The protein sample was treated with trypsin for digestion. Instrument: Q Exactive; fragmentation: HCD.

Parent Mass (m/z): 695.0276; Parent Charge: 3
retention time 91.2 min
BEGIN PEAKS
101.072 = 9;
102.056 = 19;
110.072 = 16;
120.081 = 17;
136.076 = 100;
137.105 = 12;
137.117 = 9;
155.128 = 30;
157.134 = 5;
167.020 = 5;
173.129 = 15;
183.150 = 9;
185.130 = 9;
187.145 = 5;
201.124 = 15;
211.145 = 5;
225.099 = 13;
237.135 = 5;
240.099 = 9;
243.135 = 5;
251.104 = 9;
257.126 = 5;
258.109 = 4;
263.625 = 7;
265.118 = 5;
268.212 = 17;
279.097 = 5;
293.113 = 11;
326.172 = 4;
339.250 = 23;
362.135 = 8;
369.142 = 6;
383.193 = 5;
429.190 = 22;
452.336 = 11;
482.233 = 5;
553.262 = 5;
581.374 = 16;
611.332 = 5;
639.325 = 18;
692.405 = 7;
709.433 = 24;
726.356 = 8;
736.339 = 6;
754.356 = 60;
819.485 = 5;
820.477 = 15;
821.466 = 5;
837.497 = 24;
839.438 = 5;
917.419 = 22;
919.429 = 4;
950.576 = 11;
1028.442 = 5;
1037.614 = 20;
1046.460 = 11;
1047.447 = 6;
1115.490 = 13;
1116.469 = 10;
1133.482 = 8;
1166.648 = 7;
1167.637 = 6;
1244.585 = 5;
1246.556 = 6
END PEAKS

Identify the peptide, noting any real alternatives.
HSFGPLDYESLQQELALK(+8)
Confidence: very high

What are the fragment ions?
[(136.076, "imm(Y)"), (754.356, "b7"), (155.128, "y1"), (709.433, "y6"), (837.497, "y7"), (339.250, "y3"), (917.419, "b8"), (429.190, "b4"), (1037.614, "y9"), (102.056, "imm(E)"), (639.325, "b6"), (120.081, "imm(F)"), (268.212, "y2"), (110.072, "imm(H)"), (581.374, "y5"), (820.477, "y7-NH3"), (201.124, "int. SL"), (173.129, "int. SL-CO"), (225.099, "b2"), (1115.490, "b10-H2O"), (293.113, "int. YE"), (452.336, "y4"), (1046.460, "b9"), (950.576, "y8"), (183.150, "int. PL-CO"), (101.072, "imm(Q)"), (251.104, "int. DY-CO"), (137.117, "y1-H2O"), (185.130, "int. LA"), (240.099, "int. QE-H2O"), (1133.482, "b10"), (726.356, "a7"), (692.405, "y6-NH3"), (1166.648, "y10"), (263.625, "b5++"), (736.339, "b7-H2O"), (383.193, "int. GPLD"), (257.126, "int. QQ"), (819.485, "y7-H2O"), (243.135, "int. EL"), (1028.442, "b9-H2O"), (279.097, "int. DY"), (211.145, "int. PL"), (157.134, "int. LA-CO"), (265.118, "int. YE-CO"), (611.332, "a6"), (258.109, "int. QE"), (326.172, "int. PLD")]